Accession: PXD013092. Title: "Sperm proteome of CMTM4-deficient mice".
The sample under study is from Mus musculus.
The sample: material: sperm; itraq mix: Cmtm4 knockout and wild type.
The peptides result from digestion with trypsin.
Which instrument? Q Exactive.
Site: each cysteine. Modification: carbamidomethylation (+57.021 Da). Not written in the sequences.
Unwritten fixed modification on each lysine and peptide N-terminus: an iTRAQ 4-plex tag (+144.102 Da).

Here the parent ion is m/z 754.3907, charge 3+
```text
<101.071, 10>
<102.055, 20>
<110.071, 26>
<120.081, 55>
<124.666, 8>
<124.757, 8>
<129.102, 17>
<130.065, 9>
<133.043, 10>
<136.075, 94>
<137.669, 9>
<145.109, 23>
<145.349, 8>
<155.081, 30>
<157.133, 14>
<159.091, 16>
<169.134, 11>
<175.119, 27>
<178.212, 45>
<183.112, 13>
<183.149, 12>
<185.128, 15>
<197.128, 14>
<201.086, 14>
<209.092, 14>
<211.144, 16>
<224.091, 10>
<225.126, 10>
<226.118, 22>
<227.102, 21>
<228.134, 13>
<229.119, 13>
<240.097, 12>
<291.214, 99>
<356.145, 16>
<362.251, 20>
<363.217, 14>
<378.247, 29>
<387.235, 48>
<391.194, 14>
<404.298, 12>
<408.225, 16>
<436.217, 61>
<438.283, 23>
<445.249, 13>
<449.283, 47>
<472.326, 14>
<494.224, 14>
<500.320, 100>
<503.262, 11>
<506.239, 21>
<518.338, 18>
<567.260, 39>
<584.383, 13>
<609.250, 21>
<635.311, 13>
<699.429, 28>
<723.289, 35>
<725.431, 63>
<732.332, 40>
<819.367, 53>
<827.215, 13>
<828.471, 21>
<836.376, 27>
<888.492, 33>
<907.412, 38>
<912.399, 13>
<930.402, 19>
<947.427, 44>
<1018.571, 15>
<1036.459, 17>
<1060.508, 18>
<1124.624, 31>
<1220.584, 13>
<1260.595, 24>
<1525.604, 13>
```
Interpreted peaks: b3 500.32, imm. Y 136.08, b5 725.43, y7 819.37, b2 387.24, y8 947.43, y6 732.33, b6 888.49, y1 175.12, y11 1260.60, whole tag 145.11, y4 506.24, imm. E 102.06, y8-NH3 930.40, y9 1060.51, internal PEE 356.15, a3 472.33, imm. Q 101.07
Likeliest peptide: ELIPQYLAELQSPEEMAR, near certain, 99%
Molecular formula: C97[13C]3H161N24[15N]O32S | Calculated mass: 2260.1531 Da | Share of listed intensity explained: 35% | Bonds covered: 11 of 17 | Protein's organism: Mus musculus | Measured neutral mass: 2260.150 Da | Order not fixed by the main ion series: E1-L2, P4-Q5, A8-E9, P13-E14, E15-A17